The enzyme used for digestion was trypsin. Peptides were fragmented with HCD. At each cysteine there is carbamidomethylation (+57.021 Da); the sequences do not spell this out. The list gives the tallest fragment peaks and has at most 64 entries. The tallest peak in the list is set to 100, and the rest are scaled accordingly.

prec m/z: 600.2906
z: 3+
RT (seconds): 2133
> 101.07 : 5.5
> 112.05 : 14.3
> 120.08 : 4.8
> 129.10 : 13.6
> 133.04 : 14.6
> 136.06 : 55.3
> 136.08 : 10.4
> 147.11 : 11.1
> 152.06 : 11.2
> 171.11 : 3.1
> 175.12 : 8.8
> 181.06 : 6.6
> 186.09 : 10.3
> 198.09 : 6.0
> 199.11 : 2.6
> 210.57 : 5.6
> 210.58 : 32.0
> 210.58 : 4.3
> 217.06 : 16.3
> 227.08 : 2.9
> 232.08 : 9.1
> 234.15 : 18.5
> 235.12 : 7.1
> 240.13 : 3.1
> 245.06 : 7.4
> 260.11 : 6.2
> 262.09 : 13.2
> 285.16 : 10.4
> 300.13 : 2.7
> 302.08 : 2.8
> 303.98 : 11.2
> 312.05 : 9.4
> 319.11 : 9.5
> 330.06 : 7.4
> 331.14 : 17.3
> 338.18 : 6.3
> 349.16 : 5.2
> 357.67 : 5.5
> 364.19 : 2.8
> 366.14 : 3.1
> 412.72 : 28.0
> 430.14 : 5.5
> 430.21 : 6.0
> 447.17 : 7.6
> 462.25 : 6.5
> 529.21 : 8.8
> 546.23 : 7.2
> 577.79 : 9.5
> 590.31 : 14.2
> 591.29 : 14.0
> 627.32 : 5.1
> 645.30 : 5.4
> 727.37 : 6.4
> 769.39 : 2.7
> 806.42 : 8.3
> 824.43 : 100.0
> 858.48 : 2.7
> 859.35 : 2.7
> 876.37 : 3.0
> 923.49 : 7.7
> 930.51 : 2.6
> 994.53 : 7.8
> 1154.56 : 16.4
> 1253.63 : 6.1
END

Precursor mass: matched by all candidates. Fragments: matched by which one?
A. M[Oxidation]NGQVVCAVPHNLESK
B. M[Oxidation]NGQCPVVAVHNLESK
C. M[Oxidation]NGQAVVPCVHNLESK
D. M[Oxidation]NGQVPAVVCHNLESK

A, sequence M[Oxidation]NGQVVCAVPHNLESK.

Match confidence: 0.99
What each peak is: 147.11 = y_1, 234.15 = y_2, 590.31 = y_5, 727.37 = y_6, 364.19 = y_6++, 824.43 = y_7, 412.72 = y_7++, 923.49 = y_8, 462.25 = y_8++, 994.53 = y_9, 1154.56 = y_10, 577.79 = y_10++, 1253.63 = y_11, 627.32 = y_11++, 769.39 = y_14++, 262.09 = b_2, 319.11 = b_3, 447.17 = b_4, 546.23 = b_5, 645.30 = b_6, 876.37 = b_8, 129.10 = y_1-H2O, 806.42 = y_7-H2O, 198.09 = b_2-CH4SO, 245.06 = b_2-NH3, 302.08 = b_3-NH3, 430.14 = b_4-NH3, 529.21 = b_5-NH3, 859.35 = b_8-NH3, 171.11 = internal AV, 186.09 = internal GQ, 232.08 = internal CA, 235.12 = internal PH, 260.11 = internal VC, 285.16 = internal GQV, 300.13 = internal NGQ, 331.14 = internal VCA, 349.16 = internal PHN, 430.21 = internal VVCA, 591.29 = internal PHNLE, 101.07 = imm. Q, 133.04 = imm. C(cam)